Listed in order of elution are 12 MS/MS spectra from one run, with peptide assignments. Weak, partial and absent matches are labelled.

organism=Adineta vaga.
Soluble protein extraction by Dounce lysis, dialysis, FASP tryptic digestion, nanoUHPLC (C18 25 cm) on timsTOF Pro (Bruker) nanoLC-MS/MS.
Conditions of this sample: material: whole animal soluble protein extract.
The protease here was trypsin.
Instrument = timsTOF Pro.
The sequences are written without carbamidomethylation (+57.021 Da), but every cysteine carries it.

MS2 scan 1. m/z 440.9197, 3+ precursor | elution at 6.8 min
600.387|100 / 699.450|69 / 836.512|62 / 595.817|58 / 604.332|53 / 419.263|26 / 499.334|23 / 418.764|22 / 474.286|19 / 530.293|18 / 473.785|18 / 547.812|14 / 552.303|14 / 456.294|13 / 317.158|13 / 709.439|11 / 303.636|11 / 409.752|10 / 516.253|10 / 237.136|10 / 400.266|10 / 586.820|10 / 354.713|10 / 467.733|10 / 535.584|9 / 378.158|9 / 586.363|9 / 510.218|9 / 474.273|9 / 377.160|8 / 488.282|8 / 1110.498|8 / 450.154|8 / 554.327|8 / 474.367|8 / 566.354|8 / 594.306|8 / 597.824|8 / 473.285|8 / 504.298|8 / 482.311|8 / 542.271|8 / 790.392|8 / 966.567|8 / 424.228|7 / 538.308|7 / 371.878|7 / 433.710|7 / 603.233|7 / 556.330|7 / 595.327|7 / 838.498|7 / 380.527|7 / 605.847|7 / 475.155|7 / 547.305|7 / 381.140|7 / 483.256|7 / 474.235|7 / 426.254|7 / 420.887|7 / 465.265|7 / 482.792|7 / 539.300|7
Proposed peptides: {"LNEQHVTVRPK": "firm, 99%"}
Peaks accounted for: y3 400.27 | y4 499.33 | y5 600.39 | y6 699.45 | y7 836.51 | y7^2+ 418.76 | y8^2+ 482.79 | y9^2+ 547.31 | y10^2+ 604.33 | b9^2+ 539.30 | y4-NH3 482.31 | y7-H2O^2+ 409.75 | y8-H2O^2+ 473.79 | y8-NH3^2+ 474.27 | y9-H2O^2+ 538.31 | y10-H2O^2+ 595.33 | y10-NH3^2+ 595.82 | b9-H2O^2+ 530.29 | HV internal 237.14 | VTVR internal 456.29 | y8-H2O^2+ M+1 474.29

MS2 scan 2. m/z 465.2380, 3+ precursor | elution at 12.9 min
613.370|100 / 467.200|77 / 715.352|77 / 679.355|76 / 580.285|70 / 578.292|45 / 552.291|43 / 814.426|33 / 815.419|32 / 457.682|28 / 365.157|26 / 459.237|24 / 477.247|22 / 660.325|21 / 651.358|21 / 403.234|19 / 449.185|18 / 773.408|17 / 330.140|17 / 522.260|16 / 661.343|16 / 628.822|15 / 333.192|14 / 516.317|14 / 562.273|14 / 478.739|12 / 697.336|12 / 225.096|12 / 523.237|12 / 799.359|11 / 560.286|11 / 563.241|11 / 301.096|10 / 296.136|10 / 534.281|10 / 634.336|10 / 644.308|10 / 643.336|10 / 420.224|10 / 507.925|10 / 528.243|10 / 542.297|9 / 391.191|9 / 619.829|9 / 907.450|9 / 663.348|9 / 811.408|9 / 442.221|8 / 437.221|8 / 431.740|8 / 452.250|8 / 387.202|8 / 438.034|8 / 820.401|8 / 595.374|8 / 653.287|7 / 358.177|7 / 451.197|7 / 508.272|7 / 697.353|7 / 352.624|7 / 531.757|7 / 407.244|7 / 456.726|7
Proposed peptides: {"H(ox)AANGLVHTGSWK": "tentative, 60%", "something else": "tentative, 40%"}
Peaks accounted for: y2 333.19 | y3 420.22 | y4 477.25 | y5 578.29 | y6 715.35 | y6^2+ 358.18 | y7 814.43 | b2 225.10 | b3 296.14 | b5 467.20 | b6 580.29 | b7 679.36 | b9^2+ 459.24 | y5-H2O 560.29 | y6-H2O 697.34 | b5-H2O 449.19 | b6-H2O 562.27 | b7-H2O 661.34 | b10-H2O^2+ 478.74 | b11-H2O^2+ 522.26 | a6 552.29 | a7 651.36 | parent^2+ 697.35

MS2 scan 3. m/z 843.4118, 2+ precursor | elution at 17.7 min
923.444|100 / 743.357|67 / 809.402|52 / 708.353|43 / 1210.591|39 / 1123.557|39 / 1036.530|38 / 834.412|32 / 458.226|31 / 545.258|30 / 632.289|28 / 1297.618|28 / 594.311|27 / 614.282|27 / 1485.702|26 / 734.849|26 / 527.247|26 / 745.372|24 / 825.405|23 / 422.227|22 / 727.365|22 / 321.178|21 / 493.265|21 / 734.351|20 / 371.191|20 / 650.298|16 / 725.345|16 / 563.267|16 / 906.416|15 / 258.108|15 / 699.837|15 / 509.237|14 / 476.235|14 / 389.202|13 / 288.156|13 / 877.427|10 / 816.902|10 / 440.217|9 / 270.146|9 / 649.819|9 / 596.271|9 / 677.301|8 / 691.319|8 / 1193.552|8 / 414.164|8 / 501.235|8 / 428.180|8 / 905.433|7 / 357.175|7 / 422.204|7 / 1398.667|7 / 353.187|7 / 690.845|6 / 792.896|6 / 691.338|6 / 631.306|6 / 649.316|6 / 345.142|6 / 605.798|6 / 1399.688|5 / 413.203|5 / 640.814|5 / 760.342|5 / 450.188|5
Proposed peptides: {"SLSTSSSTTQK(me)SSDQK": "speculative, 15%", "SLTSSSSTTQKSSD(me)QK": "speculative, 15%", "something else": "fair, 70%"}
Peaks accounted for for the first candidate: y9 1036.53 | y10 1123.56 | y11 1210.59 | y11^2+ 605.80 | y12 1297.62 | y12^2+ 649.32 | y13 1398.67 | y13^2+ 699.84 | y14 1485.70 | y14^2+ 743.36 | b3 288.16 | b4 389.20 | b5 476.24 | b6 563.27 | b7 650.30 | y13-NH3^2+ 691.32 | y14-H2O^2+ 734.35 | b3-H2O 270.15 | b4-H2O 371.19 | b5-H2O 458.23 | b6-H2O 545.26 | b7-H2O 632.29 | parent-H2O^2+ 834.41 | y12^2+ M+1 649.82 | y14-H2O^2+ M+1 734.85

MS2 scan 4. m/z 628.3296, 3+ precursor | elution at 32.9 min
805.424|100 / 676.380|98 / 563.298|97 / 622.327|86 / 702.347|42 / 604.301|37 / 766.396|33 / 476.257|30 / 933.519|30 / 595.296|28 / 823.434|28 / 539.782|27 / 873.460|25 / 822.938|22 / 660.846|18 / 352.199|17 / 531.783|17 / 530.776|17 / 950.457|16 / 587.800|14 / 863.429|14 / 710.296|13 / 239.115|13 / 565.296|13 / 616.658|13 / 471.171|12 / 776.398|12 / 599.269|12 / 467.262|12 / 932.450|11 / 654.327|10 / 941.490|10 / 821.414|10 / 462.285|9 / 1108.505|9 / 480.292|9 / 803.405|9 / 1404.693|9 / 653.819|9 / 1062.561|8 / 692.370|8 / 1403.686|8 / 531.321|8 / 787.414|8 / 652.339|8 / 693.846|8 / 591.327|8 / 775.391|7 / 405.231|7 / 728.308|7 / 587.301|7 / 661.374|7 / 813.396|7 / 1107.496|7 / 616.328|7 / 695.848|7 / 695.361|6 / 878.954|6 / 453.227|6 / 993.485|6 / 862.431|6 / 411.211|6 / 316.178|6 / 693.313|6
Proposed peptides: {"HTLKPDEEKELGAM(ox)VR(me)": "good, 85%", "something else": "speculative, 15%"}
Peaks accounted for: y5 563.30 | y6 676.38 | y7 805.42 | y8 933.52 | y8^2+ 467.26 | y9 1062.56 | y9^2+ 531.78 | y11^2+ 653.82 | y12 1403.69 | y12^2+ 702.35 | y13^2+ 766.40 | y14^2+ 822.94 | y15^2+ 873.46 | b2 239.12 | b3 352.20 | b4 480.29 | b6 692.37 | b7 821.41 | b7^2+ 411.21 | b8 950.46 | b9^2+ 539.78 | b10^2+ 604.30 | b11^2+ 660.85 | y7-H2O 787.41 | y10-H2O^2+ 587.30 | y10-NH3^2+ 587.80 | b4-H2O 462.29 | b7-H2O 803.41 | b8-H2O 932.45 | b9-H2O^2+ 530.78 | b10-H2O^2+ 595.30 | b11-NH3^2+ 652.34 | parent-H2O^3+ 622.33 | PDEE internal 471.17 | PDEEK internal 599.27 | PDEEKE internal 728.31 | y11^2+ M+1 654.33 | y14^2+ M+1 823.43 | y12 M+1 1404.69

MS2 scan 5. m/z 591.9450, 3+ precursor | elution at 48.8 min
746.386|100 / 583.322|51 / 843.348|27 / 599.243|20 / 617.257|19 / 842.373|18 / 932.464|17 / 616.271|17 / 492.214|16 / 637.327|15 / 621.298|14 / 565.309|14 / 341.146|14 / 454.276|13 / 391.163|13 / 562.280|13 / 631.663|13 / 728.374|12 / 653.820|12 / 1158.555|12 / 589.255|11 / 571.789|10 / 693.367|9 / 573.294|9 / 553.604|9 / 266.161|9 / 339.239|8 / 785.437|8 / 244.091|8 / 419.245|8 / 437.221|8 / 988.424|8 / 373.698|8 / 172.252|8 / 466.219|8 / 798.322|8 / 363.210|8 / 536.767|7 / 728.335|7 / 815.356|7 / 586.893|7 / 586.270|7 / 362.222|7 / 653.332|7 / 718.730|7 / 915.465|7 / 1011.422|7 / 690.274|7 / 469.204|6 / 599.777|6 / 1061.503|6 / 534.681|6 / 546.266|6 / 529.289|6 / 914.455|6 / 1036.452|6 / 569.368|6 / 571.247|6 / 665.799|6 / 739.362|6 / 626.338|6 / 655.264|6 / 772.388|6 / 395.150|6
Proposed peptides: {"DKNE(-h2o)FPEWYEGLHK": "fair, 70%", "D(-h2o)KNEFPEWYEGLHK": "speculative, 20%"}
The site of the modification is ambiguous.
Peaks accounted for for the first candidate: y4 454.28 | y5 583.32 | y6 746.39 | y6^2+ 373.70 | y7 932.46 | y8 1061.50 | y9 1158.56 | y13^3+ 553.60 | b4 469.20 | b5 616.27 | b7 842.37 | y2-H2O 266.16 | y5-H2O 565.31 | y6-H2O 728.37 | y7-H2O 914.46 | b3-NH3 341.15 | b5-NH3 599.24 | b8-NH3 1011.42 | parent-NH3^3+ 586.27 | y7-H2O M+1 915.47

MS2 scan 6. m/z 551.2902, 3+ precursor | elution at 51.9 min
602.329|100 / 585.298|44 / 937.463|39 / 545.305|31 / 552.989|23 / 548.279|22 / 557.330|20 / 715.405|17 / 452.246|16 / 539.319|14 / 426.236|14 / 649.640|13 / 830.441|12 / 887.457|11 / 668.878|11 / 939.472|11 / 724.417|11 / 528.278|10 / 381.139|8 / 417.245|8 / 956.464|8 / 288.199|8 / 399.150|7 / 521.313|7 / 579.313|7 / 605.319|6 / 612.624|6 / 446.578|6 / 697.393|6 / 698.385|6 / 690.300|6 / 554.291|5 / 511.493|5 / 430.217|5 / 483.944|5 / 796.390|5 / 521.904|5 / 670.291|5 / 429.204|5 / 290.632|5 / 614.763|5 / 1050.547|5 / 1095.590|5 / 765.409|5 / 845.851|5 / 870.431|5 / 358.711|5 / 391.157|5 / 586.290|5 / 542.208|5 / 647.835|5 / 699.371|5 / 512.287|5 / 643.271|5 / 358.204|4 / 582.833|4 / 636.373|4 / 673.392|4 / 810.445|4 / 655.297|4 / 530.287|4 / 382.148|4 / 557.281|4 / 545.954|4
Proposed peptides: {"S(-h2o)DIKLPEGDLGQEIR": "tentative, 40%", "SD(-h2o)IKLPEGDLGQEIR": "speculative, 30%", "SDIKLPE(-h2o)GDLGQEIR": "speculative, 20%"}
The site of the modification is ambiguous.
Peaks accounted for for the first candidate: y2 288.20 | y3 417.25 | y4 545.31 | y5 602.33 | y6 715.41 | y6^2+ 358.20 | y7 830.44 | y8 887.46 | y10^2+ 557.28 | y12^3+ 452.25 | b4 426.24 | b5 539.32 | b6 636.37 | b7 765.41 | b9 937.46 | b10 1050.55 | b11^2+ 554.29 | y4-NH3 528.28 | y5-NH3 585.30 | y6-H2O 697.39 | y6-NH3 698.39 | y8-NH3 870.43 | y10-H2O^2+ 548.28 | y11-NH3^2+ 605.32 | b5-H2O 521.31 | PEGD internal 399.15

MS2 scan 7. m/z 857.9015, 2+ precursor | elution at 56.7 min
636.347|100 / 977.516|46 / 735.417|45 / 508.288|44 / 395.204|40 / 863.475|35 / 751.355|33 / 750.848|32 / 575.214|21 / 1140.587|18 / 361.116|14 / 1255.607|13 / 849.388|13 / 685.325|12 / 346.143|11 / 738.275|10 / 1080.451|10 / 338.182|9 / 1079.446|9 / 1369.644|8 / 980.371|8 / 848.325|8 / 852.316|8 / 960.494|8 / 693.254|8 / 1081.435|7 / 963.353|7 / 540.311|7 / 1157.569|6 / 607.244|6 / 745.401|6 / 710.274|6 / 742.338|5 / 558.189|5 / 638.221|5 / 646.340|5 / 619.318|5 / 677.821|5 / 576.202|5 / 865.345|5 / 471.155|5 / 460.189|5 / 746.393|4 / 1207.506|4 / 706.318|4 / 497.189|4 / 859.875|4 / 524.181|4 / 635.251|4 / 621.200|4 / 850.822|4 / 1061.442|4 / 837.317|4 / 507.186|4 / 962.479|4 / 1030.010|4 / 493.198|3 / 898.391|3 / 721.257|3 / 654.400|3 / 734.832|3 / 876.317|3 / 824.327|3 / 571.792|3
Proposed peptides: {"DVMNDYNQVQLGYR": "fair, 75%", "DVMNDYNQVQVAYR": "speculative, 20%"}
More than one sequence is compatible with the scan.
Peaks accounted for for the first candidate: y2 338.18 | y3 395.20 | y4 508.29 | y5 636.35 | y6 735.42 | y7 863.48 | y8 977.52 | y9 1140.59 | y10 1255.61 | y11 1369.64 | y11^2+ 685.33 | y12^2+ 750.85 | b3 346.14 | b4 460.19 | b5 575.21 | b6 738.28 | b7 852.32 | b8 980.37 | b9 1079.45 | b10 1207.51 | y5-NH3 619.32 | y8-NH3 960.49 | y12-NH3^2+ 742.34 | b5-NH3 558.19 | b8-NH3 963.35 | b9-H2O 1061.44 | a7 824.33 | parent-NH3^2+ 849.39 | MND internal 361.12 | NDYN internal 507.19 | MNDY internal 524.18 | y12^2+ M+1 751.36 | b9 M+1 1080.45

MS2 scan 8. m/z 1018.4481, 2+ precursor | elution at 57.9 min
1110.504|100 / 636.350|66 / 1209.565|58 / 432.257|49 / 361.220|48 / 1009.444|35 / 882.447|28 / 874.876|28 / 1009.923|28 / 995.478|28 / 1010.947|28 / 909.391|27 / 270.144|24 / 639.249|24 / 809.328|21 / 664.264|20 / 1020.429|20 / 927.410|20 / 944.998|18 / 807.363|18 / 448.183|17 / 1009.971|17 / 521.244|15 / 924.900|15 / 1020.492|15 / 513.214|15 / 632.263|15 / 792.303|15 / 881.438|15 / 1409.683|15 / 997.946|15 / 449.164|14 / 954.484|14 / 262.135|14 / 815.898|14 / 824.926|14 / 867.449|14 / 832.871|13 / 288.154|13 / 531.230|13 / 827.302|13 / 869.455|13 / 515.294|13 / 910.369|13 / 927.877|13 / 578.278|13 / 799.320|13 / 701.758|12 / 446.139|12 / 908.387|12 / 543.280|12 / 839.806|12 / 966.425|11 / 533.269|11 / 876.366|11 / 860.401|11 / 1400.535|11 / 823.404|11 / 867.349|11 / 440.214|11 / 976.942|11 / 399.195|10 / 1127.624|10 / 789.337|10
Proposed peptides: {"STVCTDYVN(deam)NNMGFAVSR": "good, 95%", "STVCTDYVNN(deam)NMGFAVSR": "speculative, 5%"}
The site of the modification is ambiguous.
Peaks accounted for for the first candidate: y3 361.22 | y4 432.26 | y6 636.35 | y8 881.44 | y9 995.48 | y10 1110.50 | y11 1209.57 | y15^2+ 874.88 | b3 288.15 | b4 448.18 | b6 664.26 | b12 1400.54 | y17-NH3^2+ 966.43 | b3-H2O 270.14 | b5-H2O 531.23 | b7-H2O 809.33 | b8-H2O 908.39 | parent-H2O^2+ 1009.44 | parent-NH3^2+ 1009.92

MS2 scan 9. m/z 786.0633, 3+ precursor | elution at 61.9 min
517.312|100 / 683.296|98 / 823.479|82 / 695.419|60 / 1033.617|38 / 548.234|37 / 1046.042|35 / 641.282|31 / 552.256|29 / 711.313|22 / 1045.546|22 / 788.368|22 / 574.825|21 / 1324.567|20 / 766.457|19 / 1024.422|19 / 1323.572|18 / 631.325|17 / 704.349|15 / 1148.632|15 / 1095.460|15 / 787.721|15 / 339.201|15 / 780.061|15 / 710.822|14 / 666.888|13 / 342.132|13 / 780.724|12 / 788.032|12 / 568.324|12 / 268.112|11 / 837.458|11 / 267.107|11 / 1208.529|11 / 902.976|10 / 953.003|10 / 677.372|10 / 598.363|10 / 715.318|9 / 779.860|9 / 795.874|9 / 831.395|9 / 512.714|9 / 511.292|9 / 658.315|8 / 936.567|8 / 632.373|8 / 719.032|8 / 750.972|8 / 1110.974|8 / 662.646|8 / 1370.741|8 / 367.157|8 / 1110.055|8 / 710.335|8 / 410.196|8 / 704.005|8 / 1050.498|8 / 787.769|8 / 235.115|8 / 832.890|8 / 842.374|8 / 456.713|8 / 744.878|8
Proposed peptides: {"HEWVMPDEALDPIGAPPR(me)PSK": "fair, 80%", "something else": "speculative, 20%"}
Peaks accounted for: y5 598.36 | y6 695.42 | y7 766.46 | y8 823.48 | y9 936.57 | y10 1033.62 | y10^2+ 517.31 | y11 1148.63 | y11^2+ 574.83 | y13^2+ 666.89 | y16^2+ 837.46 | y17^2+ 902.98 | y19^2+ 1045.55 | y20^2+ 1110.06 | b2 267.11 | b4 552.26 | b5 683.30 | b8 1024.42 | b8^2+ 512.71 | b9 1095.46 | b9^2+ 548.23 | b10 1208.53 | b11 1323.57 | b12^2+ 710.82 | b14^2+ 795.87 | b15^2+ 831.40 | parent-H2O^3+ 780.06 | PIGA internal 339.20 | PDE internal 342.13 | PDEALD internal 641.28 | y19^2+ M+1 1046.04 | b11 M+1 1324.57

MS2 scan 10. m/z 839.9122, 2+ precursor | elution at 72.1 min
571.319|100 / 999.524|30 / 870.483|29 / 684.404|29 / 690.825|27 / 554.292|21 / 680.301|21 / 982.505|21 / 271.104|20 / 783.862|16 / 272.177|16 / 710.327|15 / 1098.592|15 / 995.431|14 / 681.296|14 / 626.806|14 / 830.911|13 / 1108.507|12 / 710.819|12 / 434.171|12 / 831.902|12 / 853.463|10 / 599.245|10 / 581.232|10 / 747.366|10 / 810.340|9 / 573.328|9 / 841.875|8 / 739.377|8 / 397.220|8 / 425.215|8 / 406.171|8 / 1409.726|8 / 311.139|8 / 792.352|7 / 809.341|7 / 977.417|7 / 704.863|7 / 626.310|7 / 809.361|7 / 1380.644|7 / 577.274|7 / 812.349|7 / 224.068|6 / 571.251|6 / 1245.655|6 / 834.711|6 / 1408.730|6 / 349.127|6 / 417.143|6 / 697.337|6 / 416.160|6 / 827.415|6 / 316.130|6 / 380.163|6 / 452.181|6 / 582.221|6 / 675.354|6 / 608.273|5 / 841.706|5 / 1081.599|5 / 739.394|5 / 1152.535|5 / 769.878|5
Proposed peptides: {"NSS(-h2o)YFVEWIPNNVK": "fair, 65%", "NS(-h2o)SYFVEWIPNNVK": "speculative, 25%"}
The site of the modification is ambiguous.
Peaks accounted for for the first candidate: y5 571.32 | y6 684.40 | y7 870.48 | y8 999.52 | y9 1098.59 | y10 1245.66 | y11 1408.73 | y11^2+ 704.86 | y12^2+ 739.38 | b3 271.10 | b4 434.17 | b5 581.23 | b6 680.30 | b7 809.34 | b8 995.43 | b9 1108.51 | y5-NH3 554.29 | y7-NH3 853.46 | y8-NH3 982.51 | b4-H2O 416.16 | b4-NH3 417.14 | b8-H2O 977.42 | a4 406.17 | parent-H2O^2+ 830.91 | YF internal 311.14 | EW internal 316.13 | S(-h2o)YF internal 380.16 | WIP internal 397.22 | PNNV internal 425.22 | y11 M+1 1409.73

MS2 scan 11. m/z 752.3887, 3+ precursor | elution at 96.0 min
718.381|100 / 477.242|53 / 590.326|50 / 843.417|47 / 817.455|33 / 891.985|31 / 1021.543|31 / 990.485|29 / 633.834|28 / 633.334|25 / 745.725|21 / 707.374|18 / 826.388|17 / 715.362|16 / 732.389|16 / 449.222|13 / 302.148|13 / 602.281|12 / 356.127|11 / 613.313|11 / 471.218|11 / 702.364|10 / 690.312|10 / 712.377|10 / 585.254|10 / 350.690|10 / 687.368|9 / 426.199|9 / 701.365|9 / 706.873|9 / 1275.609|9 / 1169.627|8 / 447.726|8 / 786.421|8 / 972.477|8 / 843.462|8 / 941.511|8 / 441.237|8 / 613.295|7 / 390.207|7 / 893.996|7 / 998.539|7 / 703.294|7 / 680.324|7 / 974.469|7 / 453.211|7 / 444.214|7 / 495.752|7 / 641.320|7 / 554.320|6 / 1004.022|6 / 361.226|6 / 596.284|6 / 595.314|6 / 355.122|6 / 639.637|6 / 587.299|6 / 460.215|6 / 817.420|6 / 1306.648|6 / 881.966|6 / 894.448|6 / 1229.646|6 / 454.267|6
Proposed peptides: {"TN(deam)GITNLQFPFGFVQLSTNR": "good, 85%", "TNGITN(deam)LQFPFGFVQLSTNR": "speculative, 10%"}
The site of the modification is ambiguous.
Peaks accounted for for the first candidate: y3 390.21 | y4 477.24 | y5 590.33 | y6 718.38 | y7 817.46 | y9 1021.54 | y11^2+ 633.33 | y12^2+ 706.87 | b6 602.28 | b7 715.36 | b8 843.42 | b9 990.49 | y4-NH3 460.22 | y6-NH3 701.37 | y6-H2O^2+ 350.69 | b5-NH3 471.22 | b6-NH3 585.25 | b8-NH3 826.39 | b9-H2O 972.48 | a7 687.37 | PFG internal 302.15 | y11^2+ M+1 633.83

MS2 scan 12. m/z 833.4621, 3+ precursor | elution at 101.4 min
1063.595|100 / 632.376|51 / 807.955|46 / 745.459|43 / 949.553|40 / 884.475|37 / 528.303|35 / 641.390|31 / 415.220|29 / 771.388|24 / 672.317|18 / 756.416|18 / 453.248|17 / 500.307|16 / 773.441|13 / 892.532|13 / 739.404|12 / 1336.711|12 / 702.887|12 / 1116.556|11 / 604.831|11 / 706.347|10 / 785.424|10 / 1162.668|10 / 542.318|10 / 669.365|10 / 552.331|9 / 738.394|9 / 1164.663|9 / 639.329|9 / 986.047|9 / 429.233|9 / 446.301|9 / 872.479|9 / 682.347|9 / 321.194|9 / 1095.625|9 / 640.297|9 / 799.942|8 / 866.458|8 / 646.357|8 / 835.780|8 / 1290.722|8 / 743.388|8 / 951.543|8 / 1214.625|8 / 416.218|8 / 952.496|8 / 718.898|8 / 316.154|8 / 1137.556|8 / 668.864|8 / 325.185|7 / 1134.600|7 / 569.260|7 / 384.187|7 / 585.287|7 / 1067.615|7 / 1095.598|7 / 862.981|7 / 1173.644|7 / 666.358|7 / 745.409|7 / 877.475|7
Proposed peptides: {"ALSE(me)ILDQPLNQVNGFIWSVLK": "good, 85%", "something else": "speculative, 15%"}
Peaks accounted for: y4 446.30 | y5 632.38 | y6 745.46 | y7 892.53 | y8 949.55 | y9 1063.60 | y10 1162.67 | y11 1290.72 | y12^2+ 702.89 | y14^2+ 807.96 | y17^2+ 986.05 | b4 415.22 | b5 528.30 | b6 641.39 | b7 756.42 | b8 884.48 | b12 1336.71 | y15-H2O^2+ 862.98 | b8-H2O 866.46 | a5 500.31 | QPLN internal 453.25 | PLNQVN internal 666.36